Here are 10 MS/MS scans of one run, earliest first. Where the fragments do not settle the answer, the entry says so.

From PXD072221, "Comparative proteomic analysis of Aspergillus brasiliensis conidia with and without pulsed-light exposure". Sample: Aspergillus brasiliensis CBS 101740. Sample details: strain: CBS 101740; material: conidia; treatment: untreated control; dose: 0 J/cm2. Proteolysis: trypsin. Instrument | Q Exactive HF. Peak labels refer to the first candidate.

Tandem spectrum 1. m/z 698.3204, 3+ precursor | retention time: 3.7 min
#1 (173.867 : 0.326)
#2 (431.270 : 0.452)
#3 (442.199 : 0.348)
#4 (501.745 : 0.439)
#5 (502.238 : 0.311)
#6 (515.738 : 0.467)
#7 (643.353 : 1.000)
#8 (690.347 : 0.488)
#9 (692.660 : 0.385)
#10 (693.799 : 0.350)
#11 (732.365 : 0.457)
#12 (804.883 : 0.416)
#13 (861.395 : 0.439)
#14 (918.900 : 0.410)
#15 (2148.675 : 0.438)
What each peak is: y3 +KQR at 431.270, y5 +PD at 643.353, b10²⁺ at 442.199, b11²⁺ +F at 515.738
Best candidate: KGGQSSHSGGFASM[+15.9949]DPDKQR, probability 60%; alternatively none of these, probability 40%
Precursor neutral mass: 2091.939 Da

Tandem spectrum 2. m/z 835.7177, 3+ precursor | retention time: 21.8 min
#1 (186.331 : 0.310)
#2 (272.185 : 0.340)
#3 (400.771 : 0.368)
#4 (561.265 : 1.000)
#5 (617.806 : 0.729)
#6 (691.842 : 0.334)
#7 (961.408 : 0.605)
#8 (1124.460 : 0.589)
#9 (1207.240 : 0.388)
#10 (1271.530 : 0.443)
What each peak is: y8 at 961.408, y9 +Y at 1124.460, y10 +F at 1271.530, b9²⁺ at 561.265, b10²⁺ +L at 617.806
Best candidate: FREHHSQAQLFYNSMSEHEK, probability 60%; alternatively none of these, probability 40%
Precursor neutral mass: 2504.131 Da

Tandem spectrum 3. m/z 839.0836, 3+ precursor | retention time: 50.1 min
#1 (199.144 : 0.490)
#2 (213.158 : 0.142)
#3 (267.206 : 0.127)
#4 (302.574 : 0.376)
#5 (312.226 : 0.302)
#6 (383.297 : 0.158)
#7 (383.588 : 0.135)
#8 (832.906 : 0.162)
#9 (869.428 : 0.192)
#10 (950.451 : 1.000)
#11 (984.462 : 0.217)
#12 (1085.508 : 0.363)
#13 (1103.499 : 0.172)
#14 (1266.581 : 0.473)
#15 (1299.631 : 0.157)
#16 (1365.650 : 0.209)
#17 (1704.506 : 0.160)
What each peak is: y8 at 869.428, y9 +D at 984.462, y10 +T at 1085.508, y12 +TL at 1299.631
Best candidate: VDIDDSKTATGITLTDGTQYTATK, probability 60%; alternatively none of these, probability 40%
Precursor neutral mass: 2514.229 Da

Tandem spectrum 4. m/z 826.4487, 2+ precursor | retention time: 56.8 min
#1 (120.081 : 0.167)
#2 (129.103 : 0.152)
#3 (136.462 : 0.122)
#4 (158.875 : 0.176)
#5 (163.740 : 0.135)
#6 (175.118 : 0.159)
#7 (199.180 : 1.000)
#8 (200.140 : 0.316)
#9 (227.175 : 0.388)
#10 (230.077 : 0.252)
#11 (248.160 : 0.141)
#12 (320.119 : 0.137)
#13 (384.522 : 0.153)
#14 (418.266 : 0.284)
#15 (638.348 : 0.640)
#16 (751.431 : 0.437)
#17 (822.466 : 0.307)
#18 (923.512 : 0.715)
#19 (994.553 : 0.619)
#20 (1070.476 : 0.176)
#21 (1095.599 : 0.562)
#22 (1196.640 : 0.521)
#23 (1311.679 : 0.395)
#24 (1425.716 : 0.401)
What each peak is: y2 +TK at 248.160, y4 +GI at 418.266, y6 +GY at 638.348, y7 +L at 751.431, y8 +A at 822.466, y9 +T at 923.512, y10 +A at 994.553, y11 +T at 1095.599, y12 +T at 1196.640, y13 +D at 1311.679, y14 +N at 1425.716, b2 +LI at 227.175, y1-H2O at 129.103, a2 at 199.180, int(ND) at 230.077
Best candidate: LINDTTATALGYGITK, probability 99%
Elemental formula: C73H122N18O25
Monoisotopic mass: 1650.8829 Da
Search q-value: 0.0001
Precursor neutral mass: 1650.883 Da

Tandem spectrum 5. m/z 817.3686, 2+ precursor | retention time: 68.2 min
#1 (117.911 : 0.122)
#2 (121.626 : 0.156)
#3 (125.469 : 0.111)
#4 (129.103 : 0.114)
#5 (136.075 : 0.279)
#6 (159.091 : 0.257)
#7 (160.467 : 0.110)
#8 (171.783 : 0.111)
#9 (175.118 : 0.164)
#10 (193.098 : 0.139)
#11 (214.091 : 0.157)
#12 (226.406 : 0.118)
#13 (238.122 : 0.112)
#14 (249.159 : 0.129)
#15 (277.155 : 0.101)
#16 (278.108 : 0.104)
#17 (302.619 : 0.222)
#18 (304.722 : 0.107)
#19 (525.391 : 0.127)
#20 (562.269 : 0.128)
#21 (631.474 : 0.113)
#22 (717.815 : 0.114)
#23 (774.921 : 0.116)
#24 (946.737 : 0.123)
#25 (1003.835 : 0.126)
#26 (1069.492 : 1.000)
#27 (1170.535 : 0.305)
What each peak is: y1 +R at 175.118, y9 at 1069.492, y10 +T at 1170.535, b3 +GYG at 278.108, a2 at 193.098, immonium Y at 136.075, immonium W at 159.091
Best candidate: GYGWTPYFVEGSDR, probability 90%
Elemental formula: C76H100N18O23
Monoisotopic mass: 1632.7209 Da
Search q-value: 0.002
Precursor neutral mass: 1632.723 Da

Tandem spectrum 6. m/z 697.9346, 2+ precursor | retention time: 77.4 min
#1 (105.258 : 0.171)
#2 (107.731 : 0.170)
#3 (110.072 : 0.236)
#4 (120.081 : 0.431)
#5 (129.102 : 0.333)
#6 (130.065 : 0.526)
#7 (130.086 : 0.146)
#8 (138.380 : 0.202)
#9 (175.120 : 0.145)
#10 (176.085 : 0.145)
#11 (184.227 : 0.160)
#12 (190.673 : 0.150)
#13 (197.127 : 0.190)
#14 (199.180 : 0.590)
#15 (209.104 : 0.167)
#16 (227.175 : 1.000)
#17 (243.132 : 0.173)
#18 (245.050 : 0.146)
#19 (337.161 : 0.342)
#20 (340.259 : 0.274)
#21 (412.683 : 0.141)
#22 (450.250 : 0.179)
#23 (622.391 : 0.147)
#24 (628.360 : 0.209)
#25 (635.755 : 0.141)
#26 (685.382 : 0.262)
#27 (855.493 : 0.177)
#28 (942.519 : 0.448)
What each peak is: y6 at 628.360, y7 +G at 685.382, y9 +GI at 855.493, y10 +S at 942.519, b2 +IL at 227.175, b3 +L at 340.259, y1-H2O at 129.102, y1-NH3 at 130.086, a2 at 199.180, int(EL) at 243.132
Best candidate: ILLLSGIGPAAELK, probability 90%
Elemental formula: C65H115N15O18
Monoisotopic mass: 1393.8545 Da
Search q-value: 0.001
Precursor neutral mass: 1393.855 Da

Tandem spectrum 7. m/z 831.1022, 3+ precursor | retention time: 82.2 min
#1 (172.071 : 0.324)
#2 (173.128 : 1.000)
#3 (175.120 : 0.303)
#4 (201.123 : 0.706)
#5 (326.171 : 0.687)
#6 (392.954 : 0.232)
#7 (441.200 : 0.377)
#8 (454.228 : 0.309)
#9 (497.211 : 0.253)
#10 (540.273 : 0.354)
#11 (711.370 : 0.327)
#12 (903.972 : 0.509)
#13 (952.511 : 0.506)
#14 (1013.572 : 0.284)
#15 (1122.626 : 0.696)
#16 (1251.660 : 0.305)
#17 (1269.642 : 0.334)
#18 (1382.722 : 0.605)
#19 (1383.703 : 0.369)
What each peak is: y6 at 711.370, y8 +QL at 952.511, y10 +GI at 1122.626, y11 +E at 1251.660, y12 +M at 1382.722, y16²⁺ at 903.972, b2 +SL at 201.123, b5-NH3 at 454.228, a2 at 173.128, int(GN) at 172.071, int(DPL) at 326.171, int(DPLD) at 441.200
Best candidate: SLGNVVDPLDVMEGIQLQDLHAK, probability 90%
Elemental formula: C108H179N29O36S
Monoisotopic mass: 2490.2788 Da
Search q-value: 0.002
Precursor neutral mass: 2490.285 Da

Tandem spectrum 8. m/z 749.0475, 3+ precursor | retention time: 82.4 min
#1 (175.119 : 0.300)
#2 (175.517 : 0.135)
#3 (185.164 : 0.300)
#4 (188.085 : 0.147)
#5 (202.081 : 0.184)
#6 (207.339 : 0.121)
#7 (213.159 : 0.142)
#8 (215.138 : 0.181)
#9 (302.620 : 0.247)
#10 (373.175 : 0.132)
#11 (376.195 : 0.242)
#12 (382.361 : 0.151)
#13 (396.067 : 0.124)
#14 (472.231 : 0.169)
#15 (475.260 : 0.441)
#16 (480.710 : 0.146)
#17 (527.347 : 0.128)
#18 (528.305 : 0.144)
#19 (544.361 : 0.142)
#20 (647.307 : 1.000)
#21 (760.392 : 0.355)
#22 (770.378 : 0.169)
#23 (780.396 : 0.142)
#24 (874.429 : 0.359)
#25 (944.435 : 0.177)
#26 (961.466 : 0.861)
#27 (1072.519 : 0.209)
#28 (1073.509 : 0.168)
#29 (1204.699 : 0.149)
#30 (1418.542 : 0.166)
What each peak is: y1 +R at 175.119, y3 +SN at 376.195, y4 +V at 475.260, y6 +GD at 647.307, y7 +L at 760.392, y8 +N at 874.429, y9 +S at 961.466, y15²⁺ at 780.396, b2 +VL at 213.159, b5 +DTV at 528.305, b11 at 1072.519, y9-NH3 at 944.435, y9-H2O²⁺ at 472.231, a2 at 185.164, int(SN) at 202.081
Best candidate: VLDTVGTDVGDLVSNLGDVSNR, probability 99%
Elemental formula: C93H157N27O37
Monoisotopic mass: 2244.1234 Da
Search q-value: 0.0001
Precursor neutral mass: 2244.121 Da

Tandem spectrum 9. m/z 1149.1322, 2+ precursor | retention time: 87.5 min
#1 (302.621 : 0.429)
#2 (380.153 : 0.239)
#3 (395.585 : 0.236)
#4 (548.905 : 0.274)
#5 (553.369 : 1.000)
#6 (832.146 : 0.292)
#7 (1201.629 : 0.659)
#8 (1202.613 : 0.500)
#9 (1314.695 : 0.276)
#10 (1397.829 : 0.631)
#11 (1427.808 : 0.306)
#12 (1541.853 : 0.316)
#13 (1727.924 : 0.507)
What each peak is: y5 at 553.369, y12 at 1201.629, y14 +LI at 1427.808, y15 +N at 1541.853, y16 +W at 1727.924
Best candidate: VGSGGLVWNLIGGFGIGC[+57.0215]PPLVK, probability 60%; alternatively none of these, probability 40%
Precursor neutral mass: 2296.250 Da

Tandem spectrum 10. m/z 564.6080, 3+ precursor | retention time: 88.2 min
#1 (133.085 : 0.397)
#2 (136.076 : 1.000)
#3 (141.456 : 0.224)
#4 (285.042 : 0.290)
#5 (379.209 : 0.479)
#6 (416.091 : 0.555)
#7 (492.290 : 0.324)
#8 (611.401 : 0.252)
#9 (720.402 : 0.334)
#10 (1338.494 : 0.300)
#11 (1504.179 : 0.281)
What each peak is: y3 +FGR at 379.209, y4 +I at 492.290, y6 +DI at 720.402, immonium Y at 136.076
Best candidate: QDALSMYYDIIFGR, probability 60%; alternatively none of these, probability 40%
Precursor neutral mass: 1690.802 Da